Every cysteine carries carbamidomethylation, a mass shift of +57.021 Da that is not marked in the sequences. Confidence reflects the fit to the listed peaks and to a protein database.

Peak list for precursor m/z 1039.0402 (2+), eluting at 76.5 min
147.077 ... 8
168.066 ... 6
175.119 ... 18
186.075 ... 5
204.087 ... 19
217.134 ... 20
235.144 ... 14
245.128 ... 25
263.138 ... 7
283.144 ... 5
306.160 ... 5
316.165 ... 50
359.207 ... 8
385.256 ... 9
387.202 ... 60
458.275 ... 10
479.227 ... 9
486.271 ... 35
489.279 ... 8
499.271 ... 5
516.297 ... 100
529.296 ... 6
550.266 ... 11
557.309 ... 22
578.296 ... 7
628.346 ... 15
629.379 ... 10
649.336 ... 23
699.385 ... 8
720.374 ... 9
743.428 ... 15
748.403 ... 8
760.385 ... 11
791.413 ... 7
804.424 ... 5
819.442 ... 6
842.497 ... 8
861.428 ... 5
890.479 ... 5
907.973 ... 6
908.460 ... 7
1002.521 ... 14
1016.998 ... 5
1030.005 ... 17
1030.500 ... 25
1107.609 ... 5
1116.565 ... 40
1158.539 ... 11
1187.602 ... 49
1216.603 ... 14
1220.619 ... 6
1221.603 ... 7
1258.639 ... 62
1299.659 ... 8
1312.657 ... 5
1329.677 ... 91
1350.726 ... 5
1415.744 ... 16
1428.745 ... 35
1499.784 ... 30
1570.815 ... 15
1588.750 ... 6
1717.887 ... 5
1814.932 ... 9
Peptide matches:
- YVPFAAVAAANCVNIPLMR - 0.99
Calculated mass: 2076.0649 Da; Intensity explained: 71%; Bonds covered: 16 of 18; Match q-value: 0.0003; Protein: Sidoreflexin (PSYICH_LOCUS7714, A0A9P0CYQ5); Position in protein: 176-194; Taxon: Psylliodes chrysocephalus; Observed mass: 2076.066 Da; Residues the ladder does not order: Y1-V2, P16-L17
Peak annotations:
147.077 ... 8 <?>
168.066 ... 6 <?>
175.119 ... 18 <y1>
186.075 ... 5 <?>
204.087 ... 19 <?>
217.134 ... 20 <?>
235.144 ... 14 <a2>
245.128 ... 25 <b2-H2O>
263.138 ... 7 <b2>
283.144 ... 5 <?>
306.160 ... 5 <y2>
316.165 ... 50 <int. PFA>
359.207 ... 8 <?>
385.256 ... 9 <?>
387.202 ... 60 <int. PFAA>
458.275 ... 10 <?>
479.227 ... 9 <?>
486.271 ... 35 <int. PFAAV>
489.279 ... 8 <?>
499.271 ... 5 <y4-NH3>
516.297 ... 100 <y4>
529.296 ... 6 <?>
550.266 ... 11 <?>
557.309 ... 22 <int. PFAAVA>
578.296 ... 7 <b5>
628.346 ... 15 <?>
629.379 ... 10 <y5>
649.336 ... 23 <b6>
699.385 ... 8 <?>
720.374 ... 9 <?>
743.428 ... 15 <y6>
748.403 ... 8 <b7>
760.385 ... 11 <?>
791.413 ... 7 <?>
804.424 ... 5 <?>
819.442 ... 6 <b8>
842.497 ... 8 <y7>
861.428 ... 5 <?>
890.479 ... 5 <b9>
907.973 ... 6 <y17++>
908.460 ... 7 <?>
1002.521 ... 14 <y8>
1016.998 ... 5 <?>
1030.005 ... 17 <?>
1030.500 ... 25 <?>
1107.609 ... 5 <?>
1116.565 ... 40 <y9>
1158.539 ... 11 <?>
1187.602 ... 49 <y10>
1216.603 ... 14 <?>
1220.619 ... 6 <?>
1221.603 ... 7 <?>
1258.639 ... 62 <y11>
1299.659 ... 8 <?>
1312.657 ... 5 <y12-NH3>
1329.677 ... 91 <y12>
1350.726 ... 5 <?>
1415.744 ... 16 <?>
1428.745 ... 35 <y13>
1499.784 ... 30 <y14>
1570.815 ... 15 <y15>
1588.750 ... 6 <?>
1717.887 ... 5 <y16>
1814.932 ... 9 <y17>

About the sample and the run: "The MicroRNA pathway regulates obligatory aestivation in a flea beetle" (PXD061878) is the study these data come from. Source species: Psylliodes chrysocephalus. Recorded for this sample: material: whole body, adult females (pool of 4). Proteins were digested with trypsin. Instrument: Q Exactive; fragmentation: HCD.